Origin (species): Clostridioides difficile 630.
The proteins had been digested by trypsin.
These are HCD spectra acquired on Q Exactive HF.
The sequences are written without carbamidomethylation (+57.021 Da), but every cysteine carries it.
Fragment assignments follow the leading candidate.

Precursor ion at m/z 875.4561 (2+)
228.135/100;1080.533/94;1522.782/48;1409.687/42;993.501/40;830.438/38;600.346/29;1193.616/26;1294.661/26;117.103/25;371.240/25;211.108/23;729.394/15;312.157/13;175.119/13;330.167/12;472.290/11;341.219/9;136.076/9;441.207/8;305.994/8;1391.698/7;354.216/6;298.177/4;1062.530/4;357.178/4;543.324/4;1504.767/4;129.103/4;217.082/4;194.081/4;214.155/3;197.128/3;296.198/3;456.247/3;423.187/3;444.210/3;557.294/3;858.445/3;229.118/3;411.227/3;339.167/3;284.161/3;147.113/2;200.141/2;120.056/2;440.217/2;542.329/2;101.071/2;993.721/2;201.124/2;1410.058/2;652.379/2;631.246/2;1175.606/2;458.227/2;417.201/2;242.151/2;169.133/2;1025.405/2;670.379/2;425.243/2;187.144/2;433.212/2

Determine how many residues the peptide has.
The peptide is 16 residues long.

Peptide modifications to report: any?
Negative.

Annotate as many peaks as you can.
175.119: y1, 371.240: y3, 472.290: y4, 543.324: y5, 600.346: y6, 729.394: y7, 830.438: y8, 993.501: y9, 1080.533: y10, 1193.616: y11, 1294.661: y12, 1409.687: y13, 1522.782: y14, 228.135: b2, 341.219: b3, 456.247: b4, 557.294: b5, 670.379: b6, 354.216: y3-NH3, 1062.530: y10-H2O, 1175.606: y11-H2O, 1391.698: y13-H2O, 1504.767: y14-H2O, 211.108: b2-NH3, 200.141: a2, 169.133: internal PV-CO, 197.128: internal PV, 201.124: internal LS, 214.155: internal QI-CO, 217.082: internal DT, 229.118: internal ID, 242.151: internal QI, 298.177: internal TPV, 312.157: internal IDT-H2O, 330.167: internal IDT, 357.178: internal QID, 417.201: internal DTLS, 458.227: internal QIDT, 101.071: Q immonium, 136.076: Y immonium

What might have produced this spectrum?
VQIDTLSYTEGATPVR
Assignment confidence: confident, 99%

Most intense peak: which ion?
m/z 228.135 is labelled b2, which refers to the first 2 residues (VQ), charge 1+.